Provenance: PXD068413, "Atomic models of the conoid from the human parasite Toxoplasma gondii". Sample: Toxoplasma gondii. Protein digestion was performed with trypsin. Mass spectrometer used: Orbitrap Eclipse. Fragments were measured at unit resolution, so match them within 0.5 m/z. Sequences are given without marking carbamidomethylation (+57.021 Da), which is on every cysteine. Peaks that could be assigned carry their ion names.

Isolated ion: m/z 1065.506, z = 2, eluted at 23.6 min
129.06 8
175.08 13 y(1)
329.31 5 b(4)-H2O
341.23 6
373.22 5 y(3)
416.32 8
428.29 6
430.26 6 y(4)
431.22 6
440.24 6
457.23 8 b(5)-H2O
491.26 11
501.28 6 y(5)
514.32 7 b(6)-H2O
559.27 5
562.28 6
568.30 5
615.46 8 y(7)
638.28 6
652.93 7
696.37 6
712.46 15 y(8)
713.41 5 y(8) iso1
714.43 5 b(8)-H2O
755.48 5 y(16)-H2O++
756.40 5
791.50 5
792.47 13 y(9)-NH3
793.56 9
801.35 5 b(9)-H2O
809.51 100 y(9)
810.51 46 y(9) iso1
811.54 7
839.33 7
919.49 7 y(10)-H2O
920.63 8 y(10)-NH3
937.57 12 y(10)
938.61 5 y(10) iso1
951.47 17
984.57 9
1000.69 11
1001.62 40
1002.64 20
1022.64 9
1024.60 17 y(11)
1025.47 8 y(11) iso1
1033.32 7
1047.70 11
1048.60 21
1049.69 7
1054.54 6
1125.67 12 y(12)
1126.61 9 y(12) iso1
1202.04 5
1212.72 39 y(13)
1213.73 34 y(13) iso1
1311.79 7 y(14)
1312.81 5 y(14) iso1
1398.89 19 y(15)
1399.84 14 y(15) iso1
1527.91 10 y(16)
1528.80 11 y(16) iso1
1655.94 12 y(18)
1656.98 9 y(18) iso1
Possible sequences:
1) TASSQGAESVSTSQPPGGAGPTR | 99%
Modifications: none
Molecular formula: C85H140N28O36
Monoisotopic mass: 2128.9985 Da
Share of listed intensity explained: 64%
Bond coverage: 15 of 22
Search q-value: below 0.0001
Organism: Toxoplasma gondii
Residues the ladder does not order: T1-Q5, G6-A7, P21-T22